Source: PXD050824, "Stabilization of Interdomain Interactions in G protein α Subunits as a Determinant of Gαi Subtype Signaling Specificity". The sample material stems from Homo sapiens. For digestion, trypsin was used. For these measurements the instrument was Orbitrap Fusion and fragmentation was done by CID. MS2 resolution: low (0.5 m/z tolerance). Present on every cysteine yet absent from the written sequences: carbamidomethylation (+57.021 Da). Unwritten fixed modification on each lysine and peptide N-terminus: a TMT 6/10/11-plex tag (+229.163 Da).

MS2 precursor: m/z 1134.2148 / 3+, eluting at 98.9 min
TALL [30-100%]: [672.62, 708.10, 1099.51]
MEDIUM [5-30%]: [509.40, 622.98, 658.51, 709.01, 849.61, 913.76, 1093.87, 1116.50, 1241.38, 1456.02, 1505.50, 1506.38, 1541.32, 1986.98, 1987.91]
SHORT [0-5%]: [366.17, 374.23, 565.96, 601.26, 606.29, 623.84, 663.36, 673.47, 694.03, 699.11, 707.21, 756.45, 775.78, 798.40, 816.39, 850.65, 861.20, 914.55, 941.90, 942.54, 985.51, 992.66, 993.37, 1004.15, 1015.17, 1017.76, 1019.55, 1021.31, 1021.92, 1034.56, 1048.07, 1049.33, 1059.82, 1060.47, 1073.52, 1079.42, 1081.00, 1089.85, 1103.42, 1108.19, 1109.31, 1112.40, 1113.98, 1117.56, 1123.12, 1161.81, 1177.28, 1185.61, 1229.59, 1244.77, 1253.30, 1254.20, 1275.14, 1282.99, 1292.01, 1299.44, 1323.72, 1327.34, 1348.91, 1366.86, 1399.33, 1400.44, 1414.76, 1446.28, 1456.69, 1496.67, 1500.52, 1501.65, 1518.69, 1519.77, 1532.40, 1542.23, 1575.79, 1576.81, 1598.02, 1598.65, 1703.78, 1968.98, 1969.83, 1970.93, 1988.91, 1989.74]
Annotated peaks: 1518.69 = y14, 1575.79 = y15 +G, 1986.98 = y19, 1017.76 = b8, 509.40 = b8++, 622.98 = b10++ +IN, 672.62 = b11++ +V, 1414.76 = b12 +A, 708.10 = b12++, 849.61 = b15++ +PGE, 913.76 = b16++ +Q, 1048.07 = b19++ +GPD, 1348.91 = b24++, 1456.02 = b26++ +TL, 1505.50 = b27++ +V, 1598.02 = b29++ +AN, 1099.51 = b30+++ +T, 1969.83 = y19-NH3, 1519.77 = y14 iso1, 1576.81 = y15 iso1, 1970.93 = y19-NH3 iso1, 1987.91 = y19 iso1
Match: STRPGSSDINVAPGEQGPDQEETNTLVANTS [0.99]
PTMs: only the fixed ones | Molecular formula: C136[13C]4H227N40[15N]O57 | Calculated monoisotopic mass: 3399.6229 Da | Precursor mass error: -0.1 ppm | Explained intensity: 62% | Bonds covered: 13 of 30 | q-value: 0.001 | Protein: Proton-coupled zinc antiporter SLC30A1 (SLC30A1, Q9Y6M5) | Neutral mass: 3399.623 Da | Cleavage: one end was not made by the enzyme